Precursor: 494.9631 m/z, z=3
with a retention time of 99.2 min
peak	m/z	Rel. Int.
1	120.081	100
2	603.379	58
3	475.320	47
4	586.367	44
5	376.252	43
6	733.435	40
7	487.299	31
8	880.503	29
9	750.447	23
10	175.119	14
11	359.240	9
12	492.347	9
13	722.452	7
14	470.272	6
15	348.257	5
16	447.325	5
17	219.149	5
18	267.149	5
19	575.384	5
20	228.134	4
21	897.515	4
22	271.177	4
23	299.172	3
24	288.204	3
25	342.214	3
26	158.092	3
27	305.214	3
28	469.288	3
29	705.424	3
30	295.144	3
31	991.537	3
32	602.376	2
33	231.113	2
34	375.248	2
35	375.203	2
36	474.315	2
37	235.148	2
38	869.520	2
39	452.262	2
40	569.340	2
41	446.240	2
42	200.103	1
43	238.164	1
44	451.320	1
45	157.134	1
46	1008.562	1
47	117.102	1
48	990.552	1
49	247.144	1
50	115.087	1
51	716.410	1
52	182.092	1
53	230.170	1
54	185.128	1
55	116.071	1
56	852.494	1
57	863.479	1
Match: (tmtpro)-AVQFFVQALR (0.99)
Modified residues: a TMTpro tag on the N-terminus | Elemental formula: C64[13C]7H112N16[15N]2O16 | Theoretical neutral mass: 1481.8679 Da | Intensity explained: 94% | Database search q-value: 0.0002 | Observed mass: 1481.867 Da
Matched peaks:
120.081 → F immonium
157.134 → internal AL-28
158.092 → y1-17
175.119 → y1
185.128 → internal AL
200.103 → internal QA
219.149 → internal FV-28
228.134 → internal VQ
247.144 → internal FV
267.149 → internal FF-28
271.177 → y2-17
288.204 → y2
295.144 → internal FF
299.172 → internal VQA
305.214 → tag ion
342.214 → y3-17
348.257 → a1
359.240 → y3
375.203 → internal VQF
376.252 → b1
446.240 → internal FVQA
447.325 → a2
469.288 → y4-18
470.272 → y4-17
475.320 → b2
487.299 → y4
569.340 → y5-17
575.384 → a3
586.367 → y5
603.379 → b3
716.410 → y6-17
722.452 → a4
733.435 → y6
750.447 → b4
863.479 → y7-17
869.520 → a5
880.503 → y7
897.515 → b5
991.537 → y8-17
1008.562 → y8

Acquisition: Source species: Rattus norvegicus. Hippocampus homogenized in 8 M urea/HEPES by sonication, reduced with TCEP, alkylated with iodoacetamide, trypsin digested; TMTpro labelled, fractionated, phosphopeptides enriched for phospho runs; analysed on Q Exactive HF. Experimental condition: material: hippocampus; time: young adult (8 weeks old at start); tmt mix: ethanol gavage and water gavage rats; fraction: 1. Digest: trypsin. Analysis was carried out on Q Exactive HF.